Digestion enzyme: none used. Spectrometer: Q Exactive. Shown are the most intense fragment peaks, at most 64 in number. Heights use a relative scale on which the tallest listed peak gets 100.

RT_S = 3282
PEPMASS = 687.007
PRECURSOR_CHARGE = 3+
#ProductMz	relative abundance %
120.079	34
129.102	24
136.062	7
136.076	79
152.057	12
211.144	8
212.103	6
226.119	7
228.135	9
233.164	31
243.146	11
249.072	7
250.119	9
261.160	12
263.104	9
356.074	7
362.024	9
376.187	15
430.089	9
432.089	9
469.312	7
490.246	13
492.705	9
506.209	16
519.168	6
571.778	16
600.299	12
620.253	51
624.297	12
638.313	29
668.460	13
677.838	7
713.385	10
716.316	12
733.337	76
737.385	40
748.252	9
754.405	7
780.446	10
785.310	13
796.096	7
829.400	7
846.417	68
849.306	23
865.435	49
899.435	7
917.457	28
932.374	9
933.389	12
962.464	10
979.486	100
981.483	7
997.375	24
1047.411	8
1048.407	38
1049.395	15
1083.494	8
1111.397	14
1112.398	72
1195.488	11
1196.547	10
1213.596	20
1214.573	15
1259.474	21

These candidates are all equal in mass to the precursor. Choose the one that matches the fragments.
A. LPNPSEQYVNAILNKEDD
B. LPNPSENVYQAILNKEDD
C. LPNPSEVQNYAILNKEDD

Answer: C (LPNPSEVQNYAILNKEDD). Matched b and y ions per candidate: 9 for A, 9 for B and 12 for C.

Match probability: 0.99
Peaks accounted for: imm(Y) 136.08; b2+ 211.14; PN internal 212.10; VQ internal 228.14; NK internal 243.15; y2+ 249.07; ILNK internal 469.31; y4+ 506.21; y5+ 620.25; PNPSEV internal 624.30; b6+ 638.31; y6-NH3+ 716.32; y6+ 733.34; b7+ 737.39; y7-NH3+ 829.40; y7+ 846.42; b8+ 865.44; y8+ 917.46; b9-NH3+ 962.46; b9+ 979.49; b11+ 1213.60